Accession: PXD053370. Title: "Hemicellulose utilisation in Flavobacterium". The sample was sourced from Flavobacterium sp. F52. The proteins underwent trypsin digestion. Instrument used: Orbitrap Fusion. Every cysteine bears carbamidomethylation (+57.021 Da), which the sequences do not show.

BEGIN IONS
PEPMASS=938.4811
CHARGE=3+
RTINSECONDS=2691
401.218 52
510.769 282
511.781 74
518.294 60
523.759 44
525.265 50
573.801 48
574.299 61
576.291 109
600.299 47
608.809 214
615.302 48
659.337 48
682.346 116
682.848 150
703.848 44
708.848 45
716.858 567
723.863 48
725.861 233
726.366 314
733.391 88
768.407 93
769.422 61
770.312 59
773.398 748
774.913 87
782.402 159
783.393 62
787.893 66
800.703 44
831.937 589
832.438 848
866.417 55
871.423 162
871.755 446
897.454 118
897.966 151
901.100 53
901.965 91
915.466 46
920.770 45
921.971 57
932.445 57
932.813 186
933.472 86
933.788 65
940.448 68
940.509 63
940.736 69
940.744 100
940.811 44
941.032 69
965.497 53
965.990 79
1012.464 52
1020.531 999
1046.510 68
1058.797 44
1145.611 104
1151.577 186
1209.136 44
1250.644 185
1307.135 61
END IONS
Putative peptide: FVVDKDDNLVAFSIVMPSFTEALQK - 0.90
Modifications: none; Matched intensity: 65%; Bond coverage: 7 of 24; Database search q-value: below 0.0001; Order not shown by the fragments: F1-L9, V10-A11, P17-K25
Explained peaks: {"y9^2": 510.769, "b9^2": 523.759, "y10^2": 576.291, "b11-17^2": 600.299, "b11^2": 608.809, "b12^2": 682.346, "b12^2 iso1": 682.848, "b13-18^2": 716.858, "b13^2": 725.861, "b13^2 iso1": 726.366, "b14-18^2": 773.398, "b14^2": 782.402, "b15^2": 831.937, "b15^2 iso1": 832.438, "b16^2": 897.454, "precursor-17^3": 932.813, "y9": 1020.531, "b9": 1046.510, "y10": 1151.577, "y11": 1250.644}